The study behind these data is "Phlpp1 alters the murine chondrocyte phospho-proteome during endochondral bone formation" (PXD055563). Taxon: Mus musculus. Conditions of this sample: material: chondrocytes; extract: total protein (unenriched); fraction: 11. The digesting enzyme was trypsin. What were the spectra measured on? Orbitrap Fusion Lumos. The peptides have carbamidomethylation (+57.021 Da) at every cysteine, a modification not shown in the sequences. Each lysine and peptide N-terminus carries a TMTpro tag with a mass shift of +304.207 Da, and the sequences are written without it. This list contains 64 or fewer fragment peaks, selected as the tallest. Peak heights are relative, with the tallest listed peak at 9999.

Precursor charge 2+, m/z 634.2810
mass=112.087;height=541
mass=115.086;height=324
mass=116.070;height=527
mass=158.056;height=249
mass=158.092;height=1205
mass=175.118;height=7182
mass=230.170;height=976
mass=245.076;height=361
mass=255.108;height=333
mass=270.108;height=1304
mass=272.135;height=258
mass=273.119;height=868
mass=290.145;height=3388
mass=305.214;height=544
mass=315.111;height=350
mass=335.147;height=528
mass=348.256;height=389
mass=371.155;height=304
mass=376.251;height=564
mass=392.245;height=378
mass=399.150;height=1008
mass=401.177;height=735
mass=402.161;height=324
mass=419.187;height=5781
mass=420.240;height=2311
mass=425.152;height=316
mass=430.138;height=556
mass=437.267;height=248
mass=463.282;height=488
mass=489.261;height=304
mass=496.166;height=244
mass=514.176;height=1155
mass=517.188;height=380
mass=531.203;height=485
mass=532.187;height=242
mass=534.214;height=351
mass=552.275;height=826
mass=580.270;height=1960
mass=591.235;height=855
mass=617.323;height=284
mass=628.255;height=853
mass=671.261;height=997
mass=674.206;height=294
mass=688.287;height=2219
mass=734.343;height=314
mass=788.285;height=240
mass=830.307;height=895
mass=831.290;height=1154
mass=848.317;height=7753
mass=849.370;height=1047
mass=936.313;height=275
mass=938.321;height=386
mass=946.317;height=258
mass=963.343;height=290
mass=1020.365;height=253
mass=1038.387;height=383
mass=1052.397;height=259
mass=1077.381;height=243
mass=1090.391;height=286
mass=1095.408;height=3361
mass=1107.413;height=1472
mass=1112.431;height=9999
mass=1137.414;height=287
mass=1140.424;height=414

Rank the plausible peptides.
DCPGDEDR
Estimated probability: 99%

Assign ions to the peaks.
848.317 (y7+), 175.118 (y1+), 419.187 (y3+), 290.145 (y2+), 420.240 (b1+), 688.287 (y6+), 580.270 (b2+), 270.108 (int(PGD)), 158.092 (y1-NH3+), 514.176 (int(PGDED)), 831.290 (y7-NH3+), 849.370 (b5+), 399.150 (int(PGDE)), 671.261 (y6-NH3+), 830.307 (y7-H2O+), 273.119 (y2-NH3+), 591.235 (y5+), 552.275 (a2+), 401.177 (y3-H2O+), 430.138 (int(CPGD)), 305.214 (intact tag), 112.087 (imm R-NH3), 517.188 (y4-NH3+), 392.245 (a1+), 245.076 (int(DE)), 534.214 (y4+), 315.111 (int(CPG)), 402.161 (y3-NH3+), 734.343 (b4+), 272.135 (y2-H2O+)

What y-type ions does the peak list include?
y1, y2, y3, y4, y5, y6 and y7.

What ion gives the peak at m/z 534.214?
m/z 534.214 is y4+: the last 4 residues (DEDR), charge 1+.

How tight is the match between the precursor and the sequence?
Error in ppm: +0.3 (calculated m/z 634.2808).

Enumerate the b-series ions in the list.
b1, b2, b4 and b5.